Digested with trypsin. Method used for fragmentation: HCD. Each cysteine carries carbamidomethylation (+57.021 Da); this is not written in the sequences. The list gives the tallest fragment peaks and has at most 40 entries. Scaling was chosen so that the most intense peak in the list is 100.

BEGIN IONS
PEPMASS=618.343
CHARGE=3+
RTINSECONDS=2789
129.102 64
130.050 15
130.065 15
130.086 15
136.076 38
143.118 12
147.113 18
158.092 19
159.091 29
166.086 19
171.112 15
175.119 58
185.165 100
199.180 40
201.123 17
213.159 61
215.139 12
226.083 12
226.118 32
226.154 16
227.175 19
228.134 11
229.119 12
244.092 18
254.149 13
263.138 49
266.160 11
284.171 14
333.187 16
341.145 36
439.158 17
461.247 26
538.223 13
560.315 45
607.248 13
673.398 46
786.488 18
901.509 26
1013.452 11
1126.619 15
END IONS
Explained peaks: 185.165 = a2 | 213.159 = b2 | 175.119 = y1 | 673.398 = y6 | 560.315 = y5 | 199.180 = internal II-CO | 341.145 = internal ENP | 226.118 = internal PQ | 461.247 = y4 | 901.509 = y8 | 227.175 = internal II | 158.092 = y1-NH3 | 244.092 = internal EN | 786.488 = y7 | 201.123 = internal DI-CO | 333.187 = y3 | 1126.619 = y10 | 171.112 = internal VA | 229.119 = internal DI | 226.083 = internal EN-H2O | 143.118 = internal VA-CO | 228.134 = internal VQ
Possible identities:
* VIVATENPQDIIVQSAR	0.99
PTMs: none
Formula: C80H137N23O27
Calculated mass: 1852.0054 Da
Bond coverage: 9 of 16
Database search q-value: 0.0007
Observed mass: 1852.007 Da
Residues whose order the peaks leave open: V1-I2, V3-N7, P8-Q9, S15-A16